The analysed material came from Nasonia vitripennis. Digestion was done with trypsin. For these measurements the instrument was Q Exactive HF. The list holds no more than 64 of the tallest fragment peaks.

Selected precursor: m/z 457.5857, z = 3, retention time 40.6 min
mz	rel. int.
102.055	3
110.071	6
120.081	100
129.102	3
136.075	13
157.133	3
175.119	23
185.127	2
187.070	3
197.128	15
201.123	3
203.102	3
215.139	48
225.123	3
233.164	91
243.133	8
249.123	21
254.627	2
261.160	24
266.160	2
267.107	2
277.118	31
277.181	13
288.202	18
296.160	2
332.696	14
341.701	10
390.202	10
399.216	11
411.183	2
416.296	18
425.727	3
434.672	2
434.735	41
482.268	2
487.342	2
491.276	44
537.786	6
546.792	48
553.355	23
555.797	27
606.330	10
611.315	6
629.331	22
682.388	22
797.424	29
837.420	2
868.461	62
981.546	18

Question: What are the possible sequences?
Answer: LFEIADEHKLR [secure, 99%]

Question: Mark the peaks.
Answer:
| m/z | ion |
|---|---|
| 102.055 | imm E |
| 110.071 | imm H |
| 120.081 | imm F |
| 157.133 | int IA-CO |
| 175.119 | y1 |
| 185.127 | int IA |
| 187.070 | int AD |
| 215.139 | int EI-CO |
| 225.123 | int EI-H2O |
| 233.164 | a2 |
| 243.133 | int EI |
| 249.123 | int FE-CO |
| 261.160 | b2 |
| 266.160 | int HK |
| 267.107 | int EH |
| 277.118 | int FE |
| 277.181 | y4^2 |
| 288.202 | y2 |
| 332.696 | y5-H2O^2 |
| 341.701 | y5^2 |
| 390.202 | b3 |
| 399.216 | y6^2 |
| 416.296 | y3 |
| 425.727 | y7-H2O^2 |
| 434.735 | y7^2 |
| 482.268 | y8-H2O^2 |
| 491.276 | y8^2 |
| 546.792 | y9-H2O^2 |
| 553.355 | y4 |
| 555.797 | y9^2 |
| 629.331 | y10^2 |
| 797.424 | y6 |
| 868.461 | y7 |
| 981.546 | y8 |

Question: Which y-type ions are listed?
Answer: y1, y2, y3, y4, y5, y6, y7, y8, y9 and y10.

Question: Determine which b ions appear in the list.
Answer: b2 and b3.

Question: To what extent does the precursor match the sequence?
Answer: Theory gives m/z 457.5857; the error is then -0.1 ppm.